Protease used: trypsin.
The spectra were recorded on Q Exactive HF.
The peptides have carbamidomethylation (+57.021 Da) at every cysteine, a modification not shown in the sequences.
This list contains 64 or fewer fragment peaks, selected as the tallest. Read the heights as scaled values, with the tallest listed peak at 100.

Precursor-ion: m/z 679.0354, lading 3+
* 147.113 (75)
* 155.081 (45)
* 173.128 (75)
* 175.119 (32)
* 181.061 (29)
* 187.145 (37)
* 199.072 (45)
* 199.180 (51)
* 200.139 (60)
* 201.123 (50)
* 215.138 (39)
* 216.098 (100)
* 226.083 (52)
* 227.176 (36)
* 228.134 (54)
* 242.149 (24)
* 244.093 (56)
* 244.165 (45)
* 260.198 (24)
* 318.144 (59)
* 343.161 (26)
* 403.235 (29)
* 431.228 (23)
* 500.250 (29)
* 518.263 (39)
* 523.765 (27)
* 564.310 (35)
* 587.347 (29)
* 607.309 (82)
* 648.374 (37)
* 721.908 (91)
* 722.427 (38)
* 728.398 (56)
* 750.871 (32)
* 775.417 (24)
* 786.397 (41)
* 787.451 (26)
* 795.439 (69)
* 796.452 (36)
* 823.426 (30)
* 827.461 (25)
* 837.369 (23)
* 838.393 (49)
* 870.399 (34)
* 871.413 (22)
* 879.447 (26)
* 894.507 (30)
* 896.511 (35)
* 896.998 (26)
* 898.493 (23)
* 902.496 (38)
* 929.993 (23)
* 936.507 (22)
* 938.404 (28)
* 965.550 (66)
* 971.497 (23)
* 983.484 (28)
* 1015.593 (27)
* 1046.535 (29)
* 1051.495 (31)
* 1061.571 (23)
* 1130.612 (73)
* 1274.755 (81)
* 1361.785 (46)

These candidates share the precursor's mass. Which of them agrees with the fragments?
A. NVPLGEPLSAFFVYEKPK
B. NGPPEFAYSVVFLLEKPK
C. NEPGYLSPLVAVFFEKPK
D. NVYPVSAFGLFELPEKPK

NEPGYLSPLVAVFFEKPK, choice C.

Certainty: very strong
Identified fragments: a2 (216.10); y11 (1274.76); y1 (147.11); y6 (795.44); y8 (965.55); int PGY (318.14); b2 (244.09); b2-H2O (226.08); y12 (1361.79); y2 (244.17); int PGYLS (518.26); y5 (648.37); y16^2 (896.51); y7 (894.51); y4-H2O^2 (242.15); b9 (971.50); int PGYL (431.23)